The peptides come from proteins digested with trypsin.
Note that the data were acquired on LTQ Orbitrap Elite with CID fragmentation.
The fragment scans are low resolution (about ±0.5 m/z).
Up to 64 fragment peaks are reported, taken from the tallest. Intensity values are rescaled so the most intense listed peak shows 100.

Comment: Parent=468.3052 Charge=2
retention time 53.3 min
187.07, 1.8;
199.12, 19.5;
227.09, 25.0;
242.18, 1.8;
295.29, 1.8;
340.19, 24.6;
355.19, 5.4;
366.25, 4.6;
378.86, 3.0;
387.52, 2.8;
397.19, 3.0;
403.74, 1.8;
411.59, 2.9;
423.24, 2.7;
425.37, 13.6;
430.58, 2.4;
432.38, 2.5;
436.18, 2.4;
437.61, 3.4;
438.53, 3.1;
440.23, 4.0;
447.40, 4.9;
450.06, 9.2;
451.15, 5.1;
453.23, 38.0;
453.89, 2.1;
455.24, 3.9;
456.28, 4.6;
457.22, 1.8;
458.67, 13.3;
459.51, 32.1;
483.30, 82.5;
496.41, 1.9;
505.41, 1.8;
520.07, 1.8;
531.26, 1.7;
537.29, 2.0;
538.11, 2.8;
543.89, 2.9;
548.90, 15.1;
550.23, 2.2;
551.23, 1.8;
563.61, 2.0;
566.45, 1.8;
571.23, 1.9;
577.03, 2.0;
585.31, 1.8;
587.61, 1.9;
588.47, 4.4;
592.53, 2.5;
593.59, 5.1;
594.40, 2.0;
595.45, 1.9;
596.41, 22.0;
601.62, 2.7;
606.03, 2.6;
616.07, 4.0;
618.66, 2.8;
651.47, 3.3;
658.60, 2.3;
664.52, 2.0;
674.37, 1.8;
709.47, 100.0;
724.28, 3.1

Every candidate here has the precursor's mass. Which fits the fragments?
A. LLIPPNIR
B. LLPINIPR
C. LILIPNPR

Which one? C, LILIPNPR. Ion matches (b and y): 7 for A, 7 for B and 11 for C.

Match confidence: 0.99
Assigned peaks: [(199.12, "a2"), (227.09, "b2"), (340.19, "b3"), (425.37, "a4"), (453.23, "b4"), (459.51, "precursor-H2O++"), (483.30, "y4"), (596.41, "y5"), (709.47, "y6")]